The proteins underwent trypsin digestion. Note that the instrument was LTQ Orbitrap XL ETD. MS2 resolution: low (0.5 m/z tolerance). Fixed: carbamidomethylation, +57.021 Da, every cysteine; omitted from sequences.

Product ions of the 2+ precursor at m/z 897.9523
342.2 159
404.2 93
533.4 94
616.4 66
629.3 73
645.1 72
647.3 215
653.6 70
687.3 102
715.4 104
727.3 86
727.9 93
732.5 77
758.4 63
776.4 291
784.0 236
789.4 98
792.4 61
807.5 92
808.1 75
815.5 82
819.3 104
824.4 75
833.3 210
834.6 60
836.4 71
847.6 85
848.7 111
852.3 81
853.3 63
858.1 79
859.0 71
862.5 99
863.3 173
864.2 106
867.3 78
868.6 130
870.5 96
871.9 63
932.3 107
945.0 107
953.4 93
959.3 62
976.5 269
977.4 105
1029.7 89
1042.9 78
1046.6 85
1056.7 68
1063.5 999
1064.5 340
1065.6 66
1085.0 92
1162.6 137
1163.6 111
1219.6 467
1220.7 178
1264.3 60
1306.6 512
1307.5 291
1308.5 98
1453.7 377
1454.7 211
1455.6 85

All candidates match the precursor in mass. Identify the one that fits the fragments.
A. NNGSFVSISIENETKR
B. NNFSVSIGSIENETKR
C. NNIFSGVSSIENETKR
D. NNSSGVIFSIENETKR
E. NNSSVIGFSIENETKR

It's C: NNIFSGVSSIENETKR. Looking at matched b and y ions, we get 7 for A, 7 for B, 16 for C, 7 for D and 7 for E.

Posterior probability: 0.99
Explained peaks: y3 +TKR (404.2), y4 +E (533.4), y5 +N (647.3), y6 +E (776.4), y8 +SI (976.5), y9 +S (1063.5), y10 +V (1162.6), y11 +G (1219.6), y12 +S (1306.6), y13 +F (1453.7), y13^2+ (727.3), y14^2+ +I (784.0), b3 +NNI (342.2), b7 (732.5), b8 +S (819.3), y5-18 (629.3), y6-18 (758.4), y9-17 (1046.6), b6-17 (616.4), b7-17 (715.4), y8 isotope (977.4), y9 isotope (1064.5), y10 isotope (1163.6), y11 isotope (1220.7), y12 isotope (1307.5), y13 isotope (1454.7)